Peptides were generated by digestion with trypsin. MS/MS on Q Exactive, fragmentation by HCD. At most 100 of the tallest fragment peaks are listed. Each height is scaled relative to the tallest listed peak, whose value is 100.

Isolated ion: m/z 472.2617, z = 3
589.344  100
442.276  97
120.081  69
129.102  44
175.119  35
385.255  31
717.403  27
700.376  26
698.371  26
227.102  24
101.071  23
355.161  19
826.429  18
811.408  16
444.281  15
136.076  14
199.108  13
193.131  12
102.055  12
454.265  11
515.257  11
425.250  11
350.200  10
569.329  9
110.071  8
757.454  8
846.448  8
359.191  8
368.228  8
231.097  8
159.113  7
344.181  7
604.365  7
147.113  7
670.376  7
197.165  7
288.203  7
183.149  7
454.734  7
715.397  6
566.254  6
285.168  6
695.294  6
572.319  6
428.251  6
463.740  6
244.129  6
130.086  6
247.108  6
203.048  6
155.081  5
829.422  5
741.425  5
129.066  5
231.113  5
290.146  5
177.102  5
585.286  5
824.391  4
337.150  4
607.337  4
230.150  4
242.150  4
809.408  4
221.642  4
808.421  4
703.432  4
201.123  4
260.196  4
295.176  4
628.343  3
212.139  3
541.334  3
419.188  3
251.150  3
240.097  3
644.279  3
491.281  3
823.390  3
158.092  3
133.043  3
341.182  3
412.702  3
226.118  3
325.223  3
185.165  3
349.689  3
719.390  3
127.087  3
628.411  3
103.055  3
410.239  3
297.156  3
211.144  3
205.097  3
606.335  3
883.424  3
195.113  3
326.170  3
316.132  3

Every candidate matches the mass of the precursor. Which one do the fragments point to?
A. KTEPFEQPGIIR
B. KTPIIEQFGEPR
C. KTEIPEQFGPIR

Answer: C
In terms of matched b and y ions, the counts are 4 for A, 2 for B and 17 for C.

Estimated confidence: almost certain, 99%
Annotated peaks:
m/z 101.071: Q immonium
m/z 102.055: E immonium
m/z 120.081: F immonium
m/z 127.087: int. GP-CO
m/z 155.081: int. GP
m/z 158.092: y1-NH3
m/z 175.119: y1
m/z 177.102: int. FG-CO
m/z 183.149: int. IP-CO
m/z 193.131: y3++
m/z 199.108: int. PE-CO
m/z 205.097: int. FG
m/z 211.144: int. IP
m/z 212.139: b2-H2O
m/z 221.642: y4++
m/z 227.102: int. PE
m/z 230.150: b2
m/z 231.097: int. TE
m/z 285.168: b5++
m/z 288.203: y2
m/z 295.176: y5++
m/z 326.170: int. TEI-H2O
m/z 337.150: int. PEQ-H2O
m/z 341.182: b3-H2O
m/z 344.181: int. TEI
m/z 349.689: b6++
m/z 355.161: int. PEQ
m/z 359.191: b3
m/z 368.228: y3-NH3
m/z 385.255: y3
m/z 425.250: y4-NH3
m/z 442.276: y4
m/z 454.265: b4-H2O
m/z 463.740: y8-NH3++
m/z 541.334: a5
m/z 569.329: b5
m/z 572.319: y5-NH3
m/z 589.344: y5
m/z 670.376: a6
m/z 698.371: b6
m/z 700.376: y6-NH3
m/z 717.403: y6
m/z 808.421: b7-H2O
m/z 809.408: b7-NH3
m/z 826.429: b7
m/z 829.422: y7-NH3
m/z 846.448: y7